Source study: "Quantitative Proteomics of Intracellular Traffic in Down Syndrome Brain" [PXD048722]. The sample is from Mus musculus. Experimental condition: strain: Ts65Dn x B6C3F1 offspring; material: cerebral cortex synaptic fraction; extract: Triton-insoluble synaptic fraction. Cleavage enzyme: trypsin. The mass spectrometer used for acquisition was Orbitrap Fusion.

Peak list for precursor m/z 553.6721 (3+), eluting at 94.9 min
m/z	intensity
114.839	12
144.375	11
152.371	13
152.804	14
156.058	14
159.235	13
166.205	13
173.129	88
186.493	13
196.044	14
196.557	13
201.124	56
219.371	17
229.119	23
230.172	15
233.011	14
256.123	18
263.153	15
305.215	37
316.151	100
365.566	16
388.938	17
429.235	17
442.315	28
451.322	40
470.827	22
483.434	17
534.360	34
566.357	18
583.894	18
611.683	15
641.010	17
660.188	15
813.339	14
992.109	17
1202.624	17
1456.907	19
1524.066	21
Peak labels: 316.151 is b3 | 173.129 is a2 | 201.124 is b2 | 451.322 is y1 | 305.215 is tag ion | 534.360 is y4-CH4SO 2+ | 442.315 is y2 2+ | 566.357 is y4 2+ | 429.235 is b4
Proposed peptide: SLDLVTM(+15.99)K(+304.21)K(+304.21) (99%)
Modifications: oxidation on M7, a TMTpro tag on K8 and a TMTpro tag on K9 | Theoretical neutral mass: 1657.9934 Da | Precursor error: +0.7 ppm | Intensity explained: 48% | Order not fixed by the main ion series: S1-L2, T6-M7